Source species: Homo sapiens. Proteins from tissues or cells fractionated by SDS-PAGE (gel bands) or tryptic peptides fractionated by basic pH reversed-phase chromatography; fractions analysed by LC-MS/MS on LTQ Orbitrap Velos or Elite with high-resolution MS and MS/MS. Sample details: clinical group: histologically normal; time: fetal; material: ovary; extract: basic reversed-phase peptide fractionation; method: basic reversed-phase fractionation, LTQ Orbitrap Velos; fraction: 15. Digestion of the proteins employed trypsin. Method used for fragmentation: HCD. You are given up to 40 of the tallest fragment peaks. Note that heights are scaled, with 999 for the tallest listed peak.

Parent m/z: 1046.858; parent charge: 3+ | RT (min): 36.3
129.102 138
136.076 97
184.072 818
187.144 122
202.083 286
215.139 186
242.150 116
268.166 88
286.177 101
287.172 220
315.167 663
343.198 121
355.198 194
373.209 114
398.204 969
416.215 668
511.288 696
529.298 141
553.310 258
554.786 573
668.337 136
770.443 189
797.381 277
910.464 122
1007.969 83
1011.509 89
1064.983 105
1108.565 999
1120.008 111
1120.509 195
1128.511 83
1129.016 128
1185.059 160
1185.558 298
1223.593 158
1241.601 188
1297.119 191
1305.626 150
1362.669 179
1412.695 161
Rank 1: [Carbamyl]-SALTIQLIQNHFVDEYDPTIEDSYRK [0.99]
PTMs: carbamylation on the N-terminus | Calculated mass: 3137.5306 Da | Share of listed intensity explained: 94% | Precursor neutral mass: 3137.552 Da | Residues the ladder does not order: S1-A2, Q9-Y16, S23-K26
Marked peaks:
129.102 138 y1-18
136.076 97 imm. Y
184.072 818 b2-18
187.144 122 int(LT-28)
202.083 286 b2
215.139 186 int(LT)
242.150 116 int(IQ)
268.166 88 int(ALT-18)
286.177 101 int(ALT)
287.172 220 a3
315.167 663 b3
343.198 121 int(TIQ)
355.198 194 none
373.209 114 none
398.204 969 b4-18
416.215 668 b4
511.288 696 b5-18
529.298 141 b5
553.310 258 y4
554.786 573 y9(2+)
668.337 136 y5
770.443 189 b7
797.381 277 y6
910.464 122 y7
1007.969 83 none
1011.509 89 y8
1064.983 105 none
1108.565 999 y9
1120.008 111 y18-17(2+)
1120.509 195 y18-17(2+) 13C
1128.511 83 y18(2+)
1129.016 128 y18(2+) 13C
1185.059 160 y19(2+)
1185.558 298 y19(2+) 13C
1223.593 158 y10
1241.601 188 y20(2+)
1297.119 191 y21-17(2+)
1305.626 150 y21(2+)
1362.669 179 none
1412.695 161 y23(2+)